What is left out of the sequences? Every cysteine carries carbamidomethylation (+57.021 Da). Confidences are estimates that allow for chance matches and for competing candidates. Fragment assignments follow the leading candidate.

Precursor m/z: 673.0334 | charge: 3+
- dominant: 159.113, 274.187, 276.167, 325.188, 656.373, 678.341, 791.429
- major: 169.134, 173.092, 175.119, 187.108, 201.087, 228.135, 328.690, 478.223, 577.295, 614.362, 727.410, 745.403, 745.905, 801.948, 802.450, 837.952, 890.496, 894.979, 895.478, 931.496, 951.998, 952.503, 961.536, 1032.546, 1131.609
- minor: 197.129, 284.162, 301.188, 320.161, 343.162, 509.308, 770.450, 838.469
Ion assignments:
175.119 y1
276.167 y2
478.223 y4
577.295 y5
678.341 y6
791.429 y7
890.496 y8
961.536 y9
201.087 b2
173.092 a2
320.161 int. TAF
325.188 int. PLN
509.308 int. PLNIA
Candidate: AETAFVPLNIAVLTVSDTR (prob. 99%)
Precursor error: -5.3 ppm
Matched intensity: 38%
Organism: Pseudomonas aeruginosa
Order not fixed by the main ion series: A1-E2, T3-I10, S16-D17
Probably co-isolated: SVTSPVSLIVTGFAPVADVR, charge 3, m/z 672.38; its peaks: b2 187.108, y2 274.187, y6 656.373, y7 727.410, y9 931.496, y10 1032.546

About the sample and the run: Species sampled: Pseudomonas aeruginosa PAO1. Recorded for this sample: material: cells; medium: M9 minimal medium; time: 16 h (mid-log phase). The proteins had been digested by trypsin. The peptides were measured on Q Exactive.